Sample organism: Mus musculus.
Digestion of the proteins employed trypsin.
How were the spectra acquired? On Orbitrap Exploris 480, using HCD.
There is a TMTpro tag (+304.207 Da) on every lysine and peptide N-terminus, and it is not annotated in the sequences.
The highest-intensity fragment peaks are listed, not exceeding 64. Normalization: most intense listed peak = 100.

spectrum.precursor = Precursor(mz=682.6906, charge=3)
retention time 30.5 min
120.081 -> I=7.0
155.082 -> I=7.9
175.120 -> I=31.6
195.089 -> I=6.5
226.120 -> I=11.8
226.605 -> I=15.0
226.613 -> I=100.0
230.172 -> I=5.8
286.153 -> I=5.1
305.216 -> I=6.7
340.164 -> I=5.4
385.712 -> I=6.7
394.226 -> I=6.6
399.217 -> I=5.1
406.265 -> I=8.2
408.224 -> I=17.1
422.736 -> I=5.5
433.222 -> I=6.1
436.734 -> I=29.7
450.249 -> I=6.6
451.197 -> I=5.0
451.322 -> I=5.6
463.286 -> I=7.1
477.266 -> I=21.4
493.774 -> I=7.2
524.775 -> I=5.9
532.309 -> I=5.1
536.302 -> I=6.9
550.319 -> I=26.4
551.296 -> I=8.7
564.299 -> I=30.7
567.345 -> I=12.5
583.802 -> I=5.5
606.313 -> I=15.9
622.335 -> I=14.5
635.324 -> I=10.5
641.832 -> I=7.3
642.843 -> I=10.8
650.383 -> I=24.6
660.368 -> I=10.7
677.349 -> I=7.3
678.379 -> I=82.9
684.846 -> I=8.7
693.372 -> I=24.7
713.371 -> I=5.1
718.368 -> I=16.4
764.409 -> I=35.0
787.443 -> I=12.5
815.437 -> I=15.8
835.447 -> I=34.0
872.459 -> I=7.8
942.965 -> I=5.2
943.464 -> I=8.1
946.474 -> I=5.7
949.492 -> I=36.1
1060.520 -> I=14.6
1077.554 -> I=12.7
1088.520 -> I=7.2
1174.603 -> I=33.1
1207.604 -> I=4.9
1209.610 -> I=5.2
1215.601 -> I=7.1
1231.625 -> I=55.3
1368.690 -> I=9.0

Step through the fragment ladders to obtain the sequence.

For precursor m/z 682.6906 and charge 3+: neutral mass 2045.050 Da.

The y series goes from the C-terminus, and its starting value is water plus a proton (19.018):
y1 175.120: +156.102 = R
y3 450.249: +275.129 = a gap consistent with F + Q
y4 551.296: +101.047 = T
y5 622.335: +71.039 = A
y6 693.372: +71.037 = A
y7 764.409: +71.037 = A
y8 835.447: +71.038 = A
y9 949.492: +114.045 = N
y10 1077.554: +128.062 = Q
y11 1174.603: +97.049 = P
y12 1231.625: +57.022 = G
y13 1368.690: +137.065 = H
Whole peptide (MH+) minus the last y ion: 677.37 = a stretch that the mass alone does not identify

In the b series, reading runs from the N-terminus and begins at a proton (1.007):
b1 406.265: +405.258 = T with the terminal +304.21
b2 463.286: +57.021 = G
b3 550.319: +87.033 = S
b4 678.379: +128.060 = Q
b5 815.437: +137.058 = H
b6 872.459: +57.022 = G

Result: TGSQHGPQNAAAAT{275.129}R, incomplete where a mass is shown.

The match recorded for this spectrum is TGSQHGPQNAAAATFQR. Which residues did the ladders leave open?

Gap 275.129 -> FQ (275.127)
Calculated mass 2045.036 Da; observed 2045.050 Da.

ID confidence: 99%
Fragment matches:
120.08	imm F
155.08	GP internal
175.12	y1+
195.09	HG internal
226.12	PQ internal
286.15	y2-NH3+
305.22	cleaved tag
340.16	PQN internal
399.22	b5-H2O++
406.27	b1+
408.22	b5++
433.22	y3-NH3+
436.73	b6++
450.25	y3+
463.29	b2+
532.31	b3-H2O+
550.32	b3+
551.30	y4+
606.31	b9++
622.34	y5+
641.83	b10++
650.38	a4+
660.37	b4-H2O+
677.35	b11++
678.38	b4+
684.85	y13++
693.37	y6+
764.41	y7+
787.44	a5+
815.44	b5+
835.45	y8+
872.46	b6+
949.49	y9+
1060.52	y10-NH3+
1077.55	y10+
1174.60	y11+
1231.63	y12+
1368.69	y13+